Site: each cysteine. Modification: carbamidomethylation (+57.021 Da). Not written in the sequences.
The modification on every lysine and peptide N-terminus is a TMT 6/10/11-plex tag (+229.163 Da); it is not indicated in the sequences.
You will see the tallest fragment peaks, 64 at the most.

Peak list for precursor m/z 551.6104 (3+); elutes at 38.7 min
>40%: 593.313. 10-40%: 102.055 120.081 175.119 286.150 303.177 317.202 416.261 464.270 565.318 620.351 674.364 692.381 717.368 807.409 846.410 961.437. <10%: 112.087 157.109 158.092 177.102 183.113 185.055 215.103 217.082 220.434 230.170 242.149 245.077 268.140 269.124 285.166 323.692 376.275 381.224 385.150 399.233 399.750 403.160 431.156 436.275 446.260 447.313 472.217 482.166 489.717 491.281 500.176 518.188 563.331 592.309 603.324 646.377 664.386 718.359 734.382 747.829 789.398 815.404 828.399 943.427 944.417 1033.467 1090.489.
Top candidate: SFEVDED[-18.0106]GFLQR
Chance of being right: 0.85
PTMs: dehydration on D7 | Chemical formula: C71[13C]4H110N17[15N]O24 | Bonds covered: 11 of 11 | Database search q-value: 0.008 | Protein match: Sulfite reductase (tusE, A0A6P1ZFL0) | Protein's organism: Oceanidesulfovibrio marinus | Residues whose order the peaks leave open: none
Fragment annotation: 102.055 [E immonium]; 112.087 [R-NH3 immonium]; 120.081 [F immonium]; 157.109 [y1-H2O]; 158.092 [y1-NH3]; 175.119 [y1]; 215.103 [int. VD]; 217.082 [int. DE-CO]; 230.170 [cleaved tag]; 242.149 [int. LQ]; 245.077 [int. DE]; 285.166 [y2-H2O]; 286.150 [y2-NH3]; 303.177 [y2]; 317.202 [b1]; 399.233 [y3-NH3]; 416.261 [y3]; 431.156 [int. ED[-18.0106]GF]; 436.275 [a2]; 446.260 [b2-H2O]; 464.270 [b2]; 472.217 [y8-H2O^2]; 563.331 [y4]; 565.318 [a3]; 593.313 [b3]; 603.324 [y5-NH3]; 620.351 [y5]; 664.386 [a4]; 674.364 [b4-H2O]; 692.381 [b4]; 717.368 [y6]; 789.398 [b5-H2O]; 807.409 [b5]; 828.399 [y7-H2O]; 846.410 [y7]; 943.427 [y8-H2O]; 944.417 [y8-NH3]; 961.437 [y8]; 1033.467 [b7]; 1090.489 [b8]

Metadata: Species sampled: Oceanidesulfovibrio marinus. Conditions of this sample: run type: fraction series; strain: CS1; material: cells. Proteins were cut into peptides with trypsin. Spectra were recorded on Q Exactive Plus using HCD fragmentation.